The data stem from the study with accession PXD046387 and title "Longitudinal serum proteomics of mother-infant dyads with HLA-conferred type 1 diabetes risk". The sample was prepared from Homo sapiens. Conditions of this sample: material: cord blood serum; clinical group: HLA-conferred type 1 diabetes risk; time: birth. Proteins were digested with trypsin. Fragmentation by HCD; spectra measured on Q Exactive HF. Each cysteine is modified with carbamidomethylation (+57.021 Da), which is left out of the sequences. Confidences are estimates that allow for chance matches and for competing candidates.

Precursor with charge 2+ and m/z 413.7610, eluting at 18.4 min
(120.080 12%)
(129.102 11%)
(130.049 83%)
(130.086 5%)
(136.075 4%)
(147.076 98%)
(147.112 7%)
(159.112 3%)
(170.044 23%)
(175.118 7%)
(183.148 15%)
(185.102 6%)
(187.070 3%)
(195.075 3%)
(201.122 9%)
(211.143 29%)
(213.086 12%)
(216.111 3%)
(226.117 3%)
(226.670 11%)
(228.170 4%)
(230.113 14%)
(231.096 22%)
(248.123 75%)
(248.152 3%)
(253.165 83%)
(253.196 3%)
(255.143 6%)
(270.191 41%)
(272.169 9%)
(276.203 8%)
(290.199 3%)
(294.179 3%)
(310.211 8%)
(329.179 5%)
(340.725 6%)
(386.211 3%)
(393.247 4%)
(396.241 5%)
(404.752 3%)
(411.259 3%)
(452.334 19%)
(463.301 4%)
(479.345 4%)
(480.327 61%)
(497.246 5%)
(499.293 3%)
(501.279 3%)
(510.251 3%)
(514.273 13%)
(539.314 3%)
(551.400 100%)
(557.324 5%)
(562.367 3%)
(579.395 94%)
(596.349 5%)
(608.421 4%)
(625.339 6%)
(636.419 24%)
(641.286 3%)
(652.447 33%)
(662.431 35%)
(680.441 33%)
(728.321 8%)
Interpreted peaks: {"147.076": "y1", "248.123": "y2", "557.324": "y5", "270.191": "b2", "480.327": "b4", "579.395": "b5", "290.199": "b5^2", "680.441": "b6", "340.725": "b6^2", "130.049": "y1-NH3", "230.113": "y2-H2O", "231.096": "y2-NH3", "329.179": "y3-H2O", "539.314": "y5-H2O", "253.165": "b2-NH3", "463.301": "b4-NH3", "562.367": "b5-NH3", "662.431": "b6-H2O", "452.334": "a4", "551.400": "a5", "652.447": "a6", "404.752": "parent-H2O^2", "183.148": "internal-PL-CO", "201.122": "internal-VT", "211.143": "internal-PL", "310.211": "internal-PLV", "411.259": "internal-PLVT"}
Top candidate: IRPLVTQ [90%]
Calculated mass: 825.5072 Da
Precursor error: +0.3 ppm
Matched intensity: 78%
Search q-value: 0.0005
Species: Homo sapiens
Observed mass: 825.507 Da
Stretches of unproven order: I1-R2, P3-L4